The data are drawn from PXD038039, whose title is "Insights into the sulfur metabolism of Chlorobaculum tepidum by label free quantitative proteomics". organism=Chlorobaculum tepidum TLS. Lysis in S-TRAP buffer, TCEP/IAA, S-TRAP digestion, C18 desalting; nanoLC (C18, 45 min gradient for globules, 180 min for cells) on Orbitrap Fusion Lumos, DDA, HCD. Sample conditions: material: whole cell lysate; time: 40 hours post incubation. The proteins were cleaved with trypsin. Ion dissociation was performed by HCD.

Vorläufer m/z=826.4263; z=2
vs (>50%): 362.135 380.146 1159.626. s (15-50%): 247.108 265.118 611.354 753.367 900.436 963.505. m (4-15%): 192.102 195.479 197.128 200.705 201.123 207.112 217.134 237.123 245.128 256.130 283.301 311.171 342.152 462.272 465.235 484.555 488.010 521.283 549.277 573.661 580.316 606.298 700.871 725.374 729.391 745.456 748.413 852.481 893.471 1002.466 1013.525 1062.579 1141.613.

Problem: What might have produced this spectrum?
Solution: YTDIPVNTHGFFLK
Conf.: 0.99

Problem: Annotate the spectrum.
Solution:
mz,ion
611.35,y5
748.41,y6
963.51,y8
1062.58,y9
1159.63,y10
580.32,y10²⁺
265.12,b2
380.15,b3
1141.61,y10-H2O
247.11,b2-H2O
362.14,b3-H2O
237.12,a2
197.13,PV internal
311.17,PVN internal
549.28,PVNTH internal
606.30,PVNTHG internal

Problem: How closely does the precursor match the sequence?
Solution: A theoretical m/z of 826.4276 puts the error at -1.5 ppm.

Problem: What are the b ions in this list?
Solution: b2 and b3.